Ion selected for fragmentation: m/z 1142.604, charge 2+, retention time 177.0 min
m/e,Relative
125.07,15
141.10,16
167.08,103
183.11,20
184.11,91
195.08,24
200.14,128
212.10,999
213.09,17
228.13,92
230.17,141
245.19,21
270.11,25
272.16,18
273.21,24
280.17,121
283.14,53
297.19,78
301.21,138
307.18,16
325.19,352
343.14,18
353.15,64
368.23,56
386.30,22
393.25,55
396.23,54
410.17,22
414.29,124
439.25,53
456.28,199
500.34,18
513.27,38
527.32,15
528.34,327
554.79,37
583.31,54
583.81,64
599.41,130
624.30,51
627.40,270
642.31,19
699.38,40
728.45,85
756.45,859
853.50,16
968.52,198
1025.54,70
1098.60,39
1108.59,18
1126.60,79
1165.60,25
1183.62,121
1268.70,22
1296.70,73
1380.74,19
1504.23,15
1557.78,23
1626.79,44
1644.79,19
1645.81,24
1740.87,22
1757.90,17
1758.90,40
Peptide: [TMT6plex]-ALNVEPDGTGLTC[Carbamidomethyl]SLAPNII, 99%
Molecular formula: C96[13C]4H167N24[15N]O33S | Monoisotopic mass: 2283.1983 Da | Share of listed intensity explained: 83% | Cleavages seen: 15 of 19 | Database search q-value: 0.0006 | Peptide ends: one end was not made by the enzyme | Residues whose order the peaks leave open: T12-C13, S14-L15, P17-N18
Peak assignments: internal PN-CO (184.11) | internal LN-CO (200.14) | internal PN (212.10) | internal PD (213.09) | internal LN (228.13) | tag ion (230.17) | y2 (245.19) | internal PDG (270.11) | internal TGL (272.16) | a1 (273.21) | internal APN (283.14) | b1 (301.21) | internal PNI (325.19) | a2 (386.30) | internal LAPN (396.23) | b2 (414.29) | y4-NH3 (439.25) | y4 (456.28) | a3 (500.34) | y5 (527.32) | b3 (528.34) | a4 (599.41) | b4 (627.40) | a5 (728.45) | b5 (756.45) | b6 (853.50) | b7 (968.52) | b8 (1025.54) | a9 (1098.60) | b9-H2O (1108.59) | b9 (1126.60) | b10-H2O (1165.60) | b10 (1183.62) | a11 (1268.70) | b11 (1296.70) | b13 (1557.78) | b14-H2O (1626.79) | b15-NH3 (1740.87) | b15 (1757.90)

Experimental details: Biological source: Homo sapiens. The sample: material: lung tissue; clinical group: never-smoker lung adenocarcinoma without EGFR or ALK alteration; extract: tryptic peptides, high-pH reversed-phase fraction, global proteome; fraction: 16. Protein digestion was performed with trypsin. Precursors were fragmented using HCD; instrument: Q Exactive.